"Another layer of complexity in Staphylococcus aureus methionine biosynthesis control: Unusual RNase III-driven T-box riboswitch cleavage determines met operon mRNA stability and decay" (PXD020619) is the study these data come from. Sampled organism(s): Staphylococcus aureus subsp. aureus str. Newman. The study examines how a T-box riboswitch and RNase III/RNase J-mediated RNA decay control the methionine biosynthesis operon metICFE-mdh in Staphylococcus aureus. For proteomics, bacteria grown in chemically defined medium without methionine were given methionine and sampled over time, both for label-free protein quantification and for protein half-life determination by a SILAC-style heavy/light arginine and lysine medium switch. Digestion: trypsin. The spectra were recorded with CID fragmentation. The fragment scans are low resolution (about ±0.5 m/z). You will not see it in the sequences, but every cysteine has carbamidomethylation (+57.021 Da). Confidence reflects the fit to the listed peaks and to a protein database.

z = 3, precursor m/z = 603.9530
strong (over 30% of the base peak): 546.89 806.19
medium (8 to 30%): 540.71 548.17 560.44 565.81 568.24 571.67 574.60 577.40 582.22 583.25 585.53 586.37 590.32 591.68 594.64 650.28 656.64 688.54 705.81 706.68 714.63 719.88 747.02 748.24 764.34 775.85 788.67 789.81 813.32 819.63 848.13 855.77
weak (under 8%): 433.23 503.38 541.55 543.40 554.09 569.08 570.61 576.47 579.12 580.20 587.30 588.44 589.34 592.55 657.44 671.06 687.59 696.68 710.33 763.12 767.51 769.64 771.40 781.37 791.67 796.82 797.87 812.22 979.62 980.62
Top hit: HFLSSTDQNTLYSMR(+10), 30%; alternatively another sequence or form, 70%
Measured neutral mass: 1808.837 Da
What each peak is: 748.24 is b13++; 813.32 is b14++; 548.17 is y4-H2O+